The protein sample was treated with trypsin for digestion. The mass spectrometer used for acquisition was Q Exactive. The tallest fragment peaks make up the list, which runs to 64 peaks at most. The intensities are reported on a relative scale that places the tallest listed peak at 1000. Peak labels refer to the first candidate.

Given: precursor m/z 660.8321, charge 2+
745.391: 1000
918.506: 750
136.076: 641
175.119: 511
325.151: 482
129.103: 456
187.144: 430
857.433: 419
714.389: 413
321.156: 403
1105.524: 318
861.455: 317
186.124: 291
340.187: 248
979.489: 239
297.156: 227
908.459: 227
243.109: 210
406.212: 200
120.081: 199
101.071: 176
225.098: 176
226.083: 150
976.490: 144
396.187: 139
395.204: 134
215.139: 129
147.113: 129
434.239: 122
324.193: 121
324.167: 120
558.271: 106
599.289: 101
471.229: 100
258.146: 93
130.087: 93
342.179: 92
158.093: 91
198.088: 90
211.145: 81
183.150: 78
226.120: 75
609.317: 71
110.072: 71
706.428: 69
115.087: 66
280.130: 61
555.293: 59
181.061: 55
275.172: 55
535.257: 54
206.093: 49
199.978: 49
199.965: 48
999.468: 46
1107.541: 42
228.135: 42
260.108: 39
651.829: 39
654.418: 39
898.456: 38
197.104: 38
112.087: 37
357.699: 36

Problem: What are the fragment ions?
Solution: 147.11 [y1], 275.17 [y2], 406.21 [y3], 535.26 [y4], 745.39 [y6], 908.46 [y7], 979.49 [y8], 243.11 [b2], 342.18 [b3], 129.10 [y1-H2O], 130.09 [y1-NH3], 258.15 [y2-NH3], 225.10 [b2-H2O], 226.08 [b2-NH3], 324.17 [b3-H2O], 325.15 [b3-NH3], 395.20 [b4-H2O], 396.19 [b4-NH3], 558.27 [b5-H2O], 101.07 [a1], 651.83 [prec-H2O++], 340.19 [internal PLE], 471.23 [internal PLEM], 599.29 [internal PLEMQ], 136.08 [Imm-Y]

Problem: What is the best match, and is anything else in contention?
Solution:
#1 QNVAYPLEMQK - 99%

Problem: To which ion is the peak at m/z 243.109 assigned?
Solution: The ion b2 gives the peak at m/z 243.109; it corresponds to the first 2 residues (QN), charge 1+.

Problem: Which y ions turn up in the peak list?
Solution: y1, y2, y3, y4, y6, y7 and y8.

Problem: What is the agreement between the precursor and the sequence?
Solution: The calculated m/z is 660.8345, so the error is -3.6 ppm.

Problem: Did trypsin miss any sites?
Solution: Zero missed sites.